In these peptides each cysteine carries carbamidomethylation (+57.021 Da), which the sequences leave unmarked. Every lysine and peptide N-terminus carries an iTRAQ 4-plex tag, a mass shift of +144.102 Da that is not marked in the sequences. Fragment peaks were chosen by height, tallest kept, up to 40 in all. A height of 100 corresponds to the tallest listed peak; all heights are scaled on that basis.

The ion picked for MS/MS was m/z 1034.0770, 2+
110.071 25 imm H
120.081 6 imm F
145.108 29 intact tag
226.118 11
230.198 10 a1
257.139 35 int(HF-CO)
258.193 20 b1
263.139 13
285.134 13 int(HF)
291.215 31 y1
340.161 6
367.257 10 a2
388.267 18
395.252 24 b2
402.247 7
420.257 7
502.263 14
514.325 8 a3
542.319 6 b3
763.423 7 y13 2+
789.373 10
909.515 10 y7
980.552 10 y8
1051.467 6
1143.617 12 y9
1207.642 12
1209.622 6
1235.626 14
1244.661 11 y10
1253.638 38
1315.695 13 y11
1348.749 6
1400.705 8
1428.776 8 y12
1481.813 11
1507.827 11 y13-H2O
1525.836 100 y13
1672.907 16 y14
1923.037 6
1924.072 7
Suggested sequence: IHFPLATYAPVISAEK, carrying a sodium ion in place of a proton (+21.982 Da) at an undetermined site
ID confidence: highly likely, 90%
Not ruled out: n/a
Precursor neutral mass: 2066.139 Da

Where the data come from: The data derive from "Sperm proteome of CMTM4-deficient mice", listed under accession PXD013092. Sample organism: Mus musculus. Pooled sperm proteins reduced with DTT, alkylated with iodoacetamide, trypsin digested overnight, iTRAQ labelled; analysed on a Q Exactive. The sample: material: sperm; itraq mix: Cmtm4 knockout and wild type. enzyme=trypsin. MS instrument: Q Exactive.